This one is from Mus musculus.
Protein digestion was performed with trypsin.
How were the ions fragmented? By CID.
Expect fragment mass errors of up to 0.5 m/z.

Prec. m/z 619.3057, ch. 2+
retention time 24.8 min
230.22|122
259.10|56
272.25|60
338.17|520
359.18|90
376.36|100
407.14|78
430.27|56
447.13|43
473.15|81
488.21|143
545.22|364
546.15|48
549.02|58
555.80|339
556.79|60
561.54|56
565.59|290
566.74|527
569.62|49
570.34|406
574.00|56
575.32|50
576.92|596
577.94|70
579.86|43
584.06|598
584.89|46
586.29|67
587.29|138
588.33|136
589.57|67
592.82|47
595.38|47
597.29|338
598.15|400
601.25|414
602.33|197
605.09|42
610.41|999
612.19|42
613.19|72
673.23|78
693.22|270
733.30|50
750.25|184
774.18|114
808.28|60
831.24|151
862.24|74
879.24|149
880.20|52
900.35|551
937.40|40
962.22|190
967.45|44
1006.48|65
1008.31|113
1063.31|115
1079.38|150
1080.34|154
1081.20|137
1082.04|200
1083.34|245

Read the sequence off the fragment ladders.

Precursor m/z = 619.3057, charge = 2+, neutral mass = 1236.597 Da.

The y series is read from the C-terminus and starts from water plus a proton (19.018):
y? 407.14: +388.12 = a gap that this step does not resolve
y? 750.25: +343.11 = a gap that this step does not resolve
y? 879.24: +128.99 = E
Step from the final y ion to the whole peptide (MH+): 358.36 = E with the terminal +229.16

From a start of one proton (1.007), the b ions read from the N-terminal end:
b1 359.18: +358.17 = E with the terminal +229.16
b2 488.21: +129.03 = E
b4 673.23: +185.02 = a gap that fits A + N, or G + Q (order open)
b5 774.18: +100.95 = T
b6 831.24: +57.06 = G
b7 962.22: +130.98 = M
b8 1063.31: +101.09 = T
Step from the last b ion to MH+ less water: 156.28 = R

Result: (+229.16)-EE(185.02 Da)TGMTR, incomplete where a mass is shown.

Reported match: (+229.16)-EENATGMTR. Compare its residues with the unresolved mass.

- NA: calculated 185.080, observed 185.02
Calculated mass 1236.597 Da; observed 1236.597 Da.

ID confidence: 99%
Interpreted peaks:
- 610.41: precursor-H2O(2+)
- 584.06: b3-H2O
- 962.22: b7
- 750.25: y7
- 831.24: b6
- 879.24: y8
- 488.21: b2
- 1063.31: b8
- 774.18: b5
- 359.18: b1
- 407.14: y3
- 673.23: b4
- 862.24: y8-NH3
- 259.10: y2-NH3
- 880.20: y8+i
- 733.30: y7-NH3
- 584.89: b3-H2O+i
- 447.13: y4-NH3